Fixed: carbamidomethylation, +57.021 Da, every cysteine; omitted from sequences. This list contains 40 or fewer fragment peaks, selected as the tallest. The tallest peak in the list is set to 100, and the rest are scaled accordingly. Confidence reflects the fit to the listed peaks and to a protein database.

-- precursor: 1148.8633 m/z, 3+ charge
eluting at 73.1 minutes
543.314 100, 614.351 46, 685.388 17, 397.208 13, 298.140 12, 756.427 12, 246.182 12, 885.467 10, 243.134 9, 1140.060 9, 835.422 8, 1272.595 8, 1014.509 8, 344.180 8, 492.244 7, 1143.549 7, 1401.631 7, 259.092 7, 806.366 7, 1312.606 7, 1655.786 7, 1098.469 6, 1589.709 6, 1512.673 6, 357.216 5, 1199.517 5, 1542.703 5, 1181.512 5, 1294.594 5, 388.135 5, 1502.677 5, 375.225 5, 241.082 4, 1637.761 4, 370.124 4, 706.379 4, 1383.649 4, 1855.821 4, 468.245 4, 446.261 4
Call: LETPPPAEGGAEYETLAESTEEEEEAAAPAEVK
Conf.: very strong
Other contenders: -
Modified residues: none | Theoretical neutral mass: 3443.5628 Da | Error: +1.5 ppm | Explained intensity: 88% | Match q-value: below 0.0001 | Measured neutral mass: 3443.568 Da | Stretches of unproven order: L1-E2, P4-A7, G9-Y13, E14-T15, A17-E18, V32-K33
Assigned peaks:
543.31  y5
614.35  y6
685.39  y7
397.21  int. PAEV
298.14  int. PAE
756.43  y8
246.18  y2
885.47  y9
243.13  b2
835.42  b8
1272.60  y12
1014.51  y10
344.18  b3
492.24  int. PPPAE
1143.55  y11
1401.63  y13
259.09  int. EE
1312.61  b13
1655.79  b16
1589.71  y15
357.22  y3-H2O
1542.70  b15
1294.59  b13-H2O
388.14  int. EEE
1502.68  y14
375.23  y3
241.08  int. EE-H2O
1637.76  b16-H2O
370.12  int. EEE-H2O
706.38  b7
446.26  y4

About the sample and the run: Biological source: Myxococcus xanthus DK 1622. Experimental condition: strain: DK1622 derivative. The proteins had been digested by trypsin. Instrument of acquisition: Q Exactive.